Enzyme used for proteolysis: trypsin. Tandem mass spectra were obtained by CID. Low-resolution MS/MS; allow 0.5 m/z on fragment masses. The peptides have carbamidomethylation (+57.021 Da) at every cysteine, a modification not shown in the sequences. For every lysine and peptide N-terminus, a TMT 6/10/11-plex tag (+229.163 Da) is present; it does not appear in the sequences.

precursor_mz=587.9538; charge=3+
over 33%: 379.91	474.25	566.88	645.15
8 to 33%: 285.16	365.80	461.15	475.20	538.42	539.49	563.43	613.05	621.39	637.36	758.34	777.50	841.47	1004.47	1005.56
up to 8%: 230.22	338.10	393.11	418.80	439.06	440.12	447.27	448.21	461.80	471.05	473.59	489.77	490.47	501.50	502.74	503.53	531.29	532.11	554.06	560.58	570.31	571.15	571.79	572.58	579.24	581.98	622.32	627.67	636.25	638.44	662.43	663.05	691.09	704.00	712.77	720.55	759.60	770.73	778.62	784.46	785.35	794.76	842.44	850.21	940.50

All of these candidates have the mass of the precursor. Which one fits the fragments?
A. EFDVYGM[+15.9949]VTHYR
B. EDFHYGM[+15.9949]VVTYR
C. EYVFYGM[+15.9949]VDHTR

Candidate B.

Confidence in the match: confident
Interpreted peaks:
  338.10 y2
  379.91 b4²⁺
  461.15 b5²⁺
  474.25 b2
  475.20 b2+i
  489.77 b6²⁺
  502.74 y8²⁺
  538.42 y4
  563.43 b7²⁺
  613.05 b8²⁺
  621.39 b3
  622.32 b3+i
  637.36 y5
  638.44 y5+i
  645.15 y10²⁺
  662.43 b9²⁺
  758.34 b4
  784.46 y6
  841.47 y7
  842.44 y7+i
  1004.47 y8